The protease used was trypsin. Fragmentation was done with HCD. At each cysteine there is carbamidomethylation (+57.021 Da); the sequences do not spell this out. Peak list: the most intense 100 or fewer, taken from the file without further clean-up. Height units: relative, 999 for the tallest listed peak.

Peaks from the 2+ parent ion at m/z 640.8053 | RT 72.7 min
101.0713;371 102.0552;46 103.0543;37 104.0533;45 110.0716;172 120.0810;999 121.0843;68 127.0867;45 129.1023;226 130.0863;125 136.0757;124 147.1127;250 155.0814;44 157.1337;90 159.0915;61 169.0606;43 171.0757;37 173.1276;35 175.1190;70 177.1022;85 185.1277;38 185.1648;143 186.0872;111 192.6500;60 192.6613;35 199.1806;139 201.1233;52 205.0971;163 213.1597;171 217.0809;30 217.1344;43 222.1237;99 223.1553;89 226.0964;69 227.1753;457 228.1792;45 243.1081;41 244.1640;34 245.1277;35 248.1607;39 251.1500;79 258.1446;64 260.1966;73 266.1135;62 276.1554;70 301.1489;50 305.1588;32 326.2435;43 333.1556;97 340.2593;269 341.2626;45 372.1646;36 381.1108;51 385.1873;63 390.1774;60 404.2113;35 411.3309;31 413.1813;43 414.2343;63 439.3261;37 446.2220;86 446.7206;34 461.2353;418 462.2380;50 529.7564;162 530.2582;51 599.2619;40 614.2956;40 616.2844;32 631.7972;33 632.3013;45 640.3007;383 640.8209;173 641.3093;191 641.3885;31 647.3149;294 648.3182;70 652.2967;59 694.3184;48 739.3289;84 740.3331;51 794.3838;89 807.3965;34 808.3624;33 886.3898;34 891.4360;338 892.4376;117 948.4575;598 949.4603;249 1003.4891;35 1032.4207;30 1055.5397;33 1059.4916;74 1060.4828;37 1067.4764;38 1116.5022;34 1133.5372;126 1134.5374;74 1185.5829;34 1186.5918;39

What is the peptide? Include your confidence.
FGQGPFWGQEK, 0.99

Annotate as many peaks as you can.
147.1127 (y1) | 276.1554 (y2) | 404.2113 (y3) | 461.2353 (y4) | 647.3149 (y5) | 794.3838 (y6) | 891.4360 (y7) | 446.2220 (y7++) | 948.4575 (y8) | 1133.5372 (y10) | 205.0971 (b2) | 333.1556 (b3) | 390.1774 (b4) | 129.1023 (y1-H2O) | 130.0863 (y1-NH3) | 258.1446 (y2-H2O) | 1059.4916 (y9-NH3) | 529.7564 (y9-H2O++) | 372.1646 (b4-H2O) | 616.2844 (b6-H2O) | 177.1022 (a2) | 305.1588 (a3) | 631.7972 (p-H2O++) | 127.0867 (int GP-CO) | 155.0814 (int GP) | 186.0872 (int GQ) | 217.1344 (int PF-CO) | 243.1081 (int GQG) | 245.1277 (int PF) | 101.0713 (immonium Q) | 102.0552 (immonium E) | 120.0810 (immonium F) | 159.0915 (immonium W) | 121.0843 (immonium F 13C) | 446.7206 (y7++ 13C) | 462.2380 (y4 13C) | 530.2582 (y9-H2O++ 13C) | 632.3013 (p-H2O++ 13C) | 648.3182 (y5 13C) | 892.4376 (y7 13C) | 949.4603 (y8 13C) | 1134.5374 (y10 13C)

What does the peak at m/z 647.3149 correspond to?
The ion y5 gives the peak at m/z 647.3149; it corresponds to the last 5 residues (WGQEK), charge 1+.

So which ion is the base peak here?
Peak at m/z 120.0810, assigned immonium F: the immonium ion of phenylalanine.

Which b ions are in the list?
b2, b3 and b4.